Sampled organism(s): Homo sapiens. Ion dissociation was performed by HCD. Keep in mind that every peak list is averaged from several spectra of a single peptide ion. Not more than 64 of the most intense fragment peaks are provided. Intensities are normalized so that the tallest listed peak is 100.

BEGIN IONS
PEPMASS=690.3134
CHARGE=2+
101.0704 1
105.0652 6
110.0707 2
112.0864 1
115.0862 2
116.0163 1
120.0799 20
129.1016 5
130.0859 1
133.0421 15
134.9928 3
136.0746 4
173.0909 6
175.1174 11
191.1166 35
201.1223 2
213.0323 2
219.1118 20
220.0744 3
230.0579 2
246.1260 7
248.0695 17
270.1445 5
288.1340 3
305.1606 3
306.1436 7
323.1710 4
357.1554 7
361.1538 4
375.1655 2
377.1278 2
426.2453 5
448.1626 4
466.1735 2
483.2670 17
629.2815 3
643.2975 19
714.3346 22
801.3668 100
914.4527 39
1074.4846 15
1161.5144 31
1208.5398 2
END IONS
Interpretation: AFSC[+57.0215]ISAC[+57.0215]GPRPG (0.99)
Chemical formula: C57H90N18O18S2 | Share of listed intensity explained: 84% | Backbone bonds with an ion: 9 of 12 | Stretches of unproven order: A1-F2, P10-R11, P12-G13
Labelled peaks: imm. R-NH3 at 112.0864 | imm. F at 120.0799 | imm. C(cam) at 133.0421 | y2 at 173.0909 | a2 at 191.1166 | IS internal at 201.1223 | b2 at 219.1118 | SC[+57.0215]-CO internal at 220.0744 | SC[+57.0215]-H2O internal at 230.0579 | SC[+57.0215] internal at 248.0695 | b3-H2O at 288.1340 | b3 at 306.1436 | SC[+57.0215]I internal at 361.1538 | y4 at 426.2453 | b4-H2O at 448.1626 | b4 at 466.1735 | y5 at 483.2670 | y6 at 643.2975 | y7 at 714.3346 | y8 at 801.3668 | y9 at 914.4527 | y10 at 1074.4846 | y11 at 1161.5144